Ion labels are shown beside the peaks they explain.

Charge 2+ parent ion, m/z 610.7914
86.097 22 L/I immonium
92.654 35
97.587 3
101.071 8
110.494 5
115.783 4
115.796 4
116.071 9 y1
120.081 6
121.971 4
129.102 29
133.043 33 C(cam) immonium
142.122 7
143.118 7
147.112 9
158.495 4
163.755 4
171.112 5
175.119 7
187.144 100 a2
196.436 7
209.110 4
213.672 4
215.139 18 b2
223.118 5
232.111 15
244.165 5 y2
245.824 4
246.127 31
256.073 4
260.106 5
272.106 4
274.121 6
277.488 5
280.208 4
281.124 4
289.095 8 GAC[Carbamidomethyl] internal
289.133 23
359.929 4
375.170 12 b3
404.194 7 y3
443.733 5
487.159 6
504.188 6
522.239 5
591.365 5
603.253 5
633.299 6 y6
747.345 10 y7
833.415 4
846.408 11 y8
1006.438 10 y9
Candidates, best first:
1) TIC[Carbamidomethyl]VNTGAC[Carbamidomethyl]KP (99%)
Formula: C49H85N15O17S2; Precursor mass error: -0.6 ppm; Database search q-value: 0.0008; From protein: NK-lysin (LOC115597422, A0A671U0E6); Position in protein: 114-124; Protein's organism: Sparus aurata; Specificity: one end was not made by the enzyme; Order not fixed by the main ion series: T1-I2, T6-A8

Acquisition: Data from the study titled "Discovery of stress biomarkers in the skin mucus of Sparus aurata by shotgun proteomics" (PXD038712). Origin (species): Sparus aurata. Sample details: material: skin mucus; treatment: hypoxia. Proteolytic enzyme: trypsin. The spectra were recorded on Q Exactive.